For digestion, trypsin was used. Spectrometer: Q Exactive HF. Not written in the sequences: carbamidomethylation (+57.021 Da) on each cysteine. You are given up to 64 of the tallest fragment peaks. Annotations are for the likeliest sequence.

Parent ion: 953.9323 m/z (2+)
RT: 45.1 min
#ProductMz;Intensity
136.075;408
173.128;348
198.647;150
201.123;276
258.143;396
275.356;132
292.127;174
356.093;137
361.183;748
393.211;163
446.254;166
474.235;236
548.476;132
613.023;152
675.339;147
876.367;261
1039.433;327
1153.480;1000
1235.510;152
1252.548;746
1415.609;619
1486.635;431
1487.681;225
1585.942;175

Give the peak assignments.
361.183: y3 +GER, 876.367: y8, 1039.433: y9 +Y, 1153.480: y10 +N, 1252.548: y11 +V, 1415.609: y12 +Y, 1486.635: y13 +A, 201.123: b2 +SL, 258.143: b3 +G, 1235.510: y11-NH3, 474.235: b5-H2O, 173.128: a2, 292.127: GYA internal, 136.075: imm(Y)

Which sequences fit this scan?
1. SLGYAYVNYNNTADGER [0.99]

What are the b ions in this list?
b2 and b3.

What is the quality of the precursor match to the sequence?
From the calculated m/z, 953.9319, an error of +0.4 ppm follows.